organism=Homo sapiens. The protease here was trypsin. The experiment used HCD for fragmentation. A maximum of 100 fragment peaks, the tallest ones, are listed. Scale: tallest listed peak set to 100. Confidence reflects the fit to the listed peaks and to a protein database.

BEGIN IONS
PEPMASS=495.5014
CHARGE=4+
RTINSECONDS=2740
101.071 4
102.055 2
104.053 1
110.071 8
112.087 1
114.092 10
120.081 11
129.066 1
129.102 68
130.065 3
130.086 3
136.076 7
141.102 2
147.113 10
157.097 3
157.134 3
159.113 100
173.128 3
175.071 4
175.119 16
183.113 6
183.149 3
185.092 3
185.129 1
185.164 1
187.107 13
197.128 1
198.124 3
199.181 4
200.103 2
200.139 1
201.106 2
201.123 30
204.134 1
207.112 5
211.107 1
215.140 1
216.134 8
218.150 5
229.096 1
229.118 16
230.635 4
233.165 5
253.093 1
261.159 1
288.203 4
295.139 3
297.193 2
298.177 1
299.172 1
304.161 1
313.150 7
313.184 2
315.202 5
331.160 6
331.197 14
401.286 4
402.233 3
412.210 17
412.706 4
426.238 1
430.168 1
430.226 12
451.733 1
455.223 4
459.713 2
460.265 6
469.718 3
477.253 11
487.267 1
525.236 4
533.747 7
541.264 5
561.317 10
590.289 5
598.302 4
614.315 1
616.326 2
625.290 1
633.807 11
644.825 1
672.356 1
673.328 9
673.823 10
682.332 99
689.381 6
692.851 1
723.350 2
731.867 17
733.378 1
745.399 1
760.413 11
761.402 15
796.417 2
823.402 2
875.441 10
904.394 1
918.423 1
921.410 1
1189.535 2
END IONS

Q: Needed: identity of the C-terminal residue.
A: Arginine, symbol R.

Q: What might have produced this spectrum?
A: SVDSKVPSLQDTFDRER
Confidence: near certain

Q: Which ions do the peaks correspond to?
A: 101.071 (immonium Q), 102.055 (immonium E), 112.087 (immonium R-NH3), 120.081 (immonium F), 157.097 (internal PS-CO), 159.113 (a2+), 173.128 (internal SL-CO), 175.119 (y1+), 183.113 (internal SL-H2O), 185.092 (internal PS), 187.107 (b2+), 197.128 (internal VP), 198.124 (internal SK-H2O), 201.123 (internal SL), 216.134 (internal SK), 230.635 (y3++), 297.193 (internal SKV-H2O), 298.177 (internal PSL), 304.161 (y2+), 313.150 (internal DSK-H2O), 315.202 (internal SKV), 331.160 (internal DSK), 412.210 (y6++), 430.226 (internal VDSK), 455.223 (y11+++), 460.265 (y3+), 469.718 (y7++), 525.236 (y8-NH3++), 533.747 (y8++), 541.264 (internal PSLQD), 590.289 (y9++), 598.302 (y15+++), 616.326 (b6+), 625.290 (y10-NH3++), 633.807 (y10++), 673.328 (y11-H2O++), 673.823 (y11-NH3++), 682.332 (y11++), 723.350 (y12-NH3++), 731.867 (y12++), 823.402 (y6+), 921.410 (y7-NH3+)